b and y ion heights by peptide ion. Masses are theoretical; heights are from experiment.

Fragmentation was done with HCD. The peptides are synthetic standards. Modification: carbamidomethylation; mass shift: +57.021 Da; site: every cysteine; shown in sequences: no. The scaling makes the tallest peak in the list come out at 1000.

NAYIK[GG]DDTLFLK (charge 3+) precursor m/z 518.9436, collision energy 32
147.113(630) (y1)
186.087(530) (b2)
204.136(20) (y3 2+)
260.197(540) (y2)
260.678(40) (y4 2+)
311.202(30) (y5 2+)
349.151(480) (b3)
352.690(20) (b5 2+)
407.265(750) (y3)
462.235(30) (b4)
520.349(410) (y4)
547.298(640) (y8 2+)
603.840(770) (y9 2+)
621.397(550) (y5)
685.372(220) (y10 2+)
704.373(40) (b5)
720.890(100) (y11 2+)
736.424(440) (y6)
851.451(1000) (y7)
1093.589(600) (y8)
1206.673(50) (y9)

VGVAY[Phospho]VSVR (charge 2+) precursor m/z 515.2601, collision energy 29
157.097(190) (b2)
175.119(80) (y1)
256.166(60) (b3)
361.219(50) (y3)
387.681(240) (y6 2+)
437.215(330) (y7 2+)
460.288(130) (y4)
703.317(350) (y5)
774.355(1000) (y6)
873.423(160) (y7)
930.444(560) (y8)

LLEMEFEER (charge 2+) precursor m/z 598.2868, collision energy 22
175.119(33) (y1)
227.175(685) (b2)
304.162(65) (y2)
355.161(11) (y5 2+)
356.218(261) (b3)
433.204(98) (y3)
485.203(109) (y7 2+)
487.258(54) (b4)
541.745(109) (y8 2+)
580.273(228) (y4)
616.301(54) (b5)
709.315(239) (y5)
763.370(11) (b6)
840.356(402) (y6)
969.398(1000) (y7)
1082.482(98) (y8)

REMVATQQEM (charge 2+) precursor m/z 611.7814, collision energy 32
150.058(550) (y1)
279.101(80) (y2)
286.151(60) (b2)
294.152(40) (b5 2+)
344.676(130) (b6 2+)
407.159(90) (y3)
408.705(70) (b7 2+)
417.191(180) (b3)
472.735(90) (b8 2+)
516.260(590) (b4)
537.256(130) (b9 2+)
587.297(1000) (b5)
688.345(720) (b6)
816.403(990) (b7)
944.462(510) (b8)
1073.504(210) (b9)

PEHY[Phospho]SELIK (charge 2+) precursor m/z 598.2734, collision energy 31
147.113(840) (y1)
227.103(160) (b2)
260.197(320) (y2)
364.162(140) (b3)
373.281(90) (y3)
412.137(140) (b6 2+)
468.679(150) (b7 2+)
485.226(990) (y7 2+)
549.747(180) (y8 2+)
589.356(100) (y5)
607.191(110) (b4)
694.223(30) (b5)
823.266(560) (b6)
832.385(260) (y6)
936.350(1000) (b7)
969.444(390) (y7)
1049.434(280) (b8)
1098.487(30) (y8)

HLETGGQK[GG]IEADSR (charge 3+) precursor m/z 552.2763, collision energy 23
175.119(20) (y1)
251.150(110) (b2)
262.151(570) (y2)
345.674(60) (y6 2+)
377.178(100) (y3)
380.193(40) (b3)
448.215(250) (y4)
466.743(280) (y7 2+)
481.241(70) (b4)
483.244(620) (b8 2+)
530.773(110) (y8 2+)
538.262(70) (b5)
539.786(510) (b9 2+)
577.258(1000) (y5)
595.283(150) (b6)
604.307(220) (b10 2+)
638.318(70) (y11 2+)
639.826(40) (b11 2+)
690.342(750) (y6)
697.339(640) (b12 2+)
702.839(180) (y12 2+)
723.342(390) (b7)
759.381(160) (y13 2+)
932.480(90) (y7)

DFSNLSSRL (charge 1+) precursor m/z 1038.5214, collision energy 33
263.103(180) (b2)
288.203(80) (y2)
350.135(100) (b3)
375.235(50) (y3)
462.267(80) (y4)
464.178(160) (b4)
575.351(60) (y5)
577.262(230) (b5)
907.427(210) (b8)
923.495(1000) (y8)

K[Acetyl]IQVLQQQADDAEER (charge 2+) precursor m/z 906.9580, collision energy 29
175.119(120) (y1)
284.197(660) (b2)
304.162(200) (y2)
412.255(850) (b3)
433.204(90) (y3)
504.241(300) (y4)
511.324(540) (b4)
619.268(210) (y5)
624.408(190) (b5)
734.295(250) (y6)
752.466(20) (b6)
765.363(40) (y13 2+)
805.332(300) (y7)
880.525(30) (b7)
933.391(390) (y8)
1008.584(30) (b8)
1061.449(620) (y9)
1189.508(830) (y10)
1302.592(1000) (y11)
1401.661(450) (y12)
1529.719(360) (y13)

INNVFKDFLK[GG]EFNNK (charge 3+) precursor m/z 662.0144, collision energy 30
147.113(150) (y1)
228.134(490) (b2)
261.156(180) (y2)
342.177(260) (b3)
375.199(190) (y3)
441.246(230) (b4)
447.227(200) (y6 2+)
503.769(90) (y7 2+)
522.267(280) (y4)
651.310(370) (y5)
698.865(160) (y10 2+)
716.409(190) (b6)
772.399(680) (y11 2+)
821.933(280) (y12 2+)
831.436(130) (b7)
862.444(130) (b13 2+)
878.954(1000) (y13 2+)
893.448(390) (y6)
919.465(150) (b14 2+)
935.976(830) (y14 2+)
978.504(120) (b8)
1006.532(120) (y7)
1153.600(90) (y8)
1268.627(170) (y9)

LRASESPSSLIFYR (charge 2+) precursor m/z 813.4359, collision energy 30
175.119(1000) (y1)
270.192(500) (b2)
338.182(62) (y2)
341.230(62) (b3)
485.251(188) (y3)
557.304(562) (b5)
571.314(188) (b11 2+)
644.336(62) (b6)
915.453(188) (b9)
982.536(562) (y8)
1028.537(375) (b10)
1069.568(750) (y9)
1141.621(438) (b11)
1198.610(125) (y10)
1288.690(250) (b12)
1356.679(688) (y12)
1451.753(312) (b13)

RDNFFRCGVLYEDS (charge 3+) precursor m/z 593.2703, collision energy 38
106.050(710) (y1)
221.077(470) (y2)
272.135(200) (b2)
350.119(40) (y3)
386.178(70) (b3)
418.712(120) (b6 2+)
527.238(410) (b8 2+)
533.247(80) (b4)
576.772(770) (b9 2+)
633.314(1000) (b10 2+)
680.315(90) (b5)
714.846(420) (b11 2+)
779.367(370) (b12 2+)
836.880(370) (b13 2+)

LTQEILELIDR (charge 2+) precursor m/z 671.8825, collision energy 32
175.119(220) (y1)
215.139(150) (b2)
290.146(120) (y2)
343.198(60) (b3)
379.724(10) (y6 2+)
403.230(160) (y3)
472.240(260) (b4)
516.314(340) (y4)
564.817(30) (y9 2+)
585.324(70) (b5)
615.340(10) (y10 2+)
645.357(540) (y5)
698.408(10) (b6)
758.441(1000) (y6)
827.451(10) (b7)
871.525(600) (y7)
1000.567(640) (y8)
1128.626(360) (y9)
1229.674(80) (y10)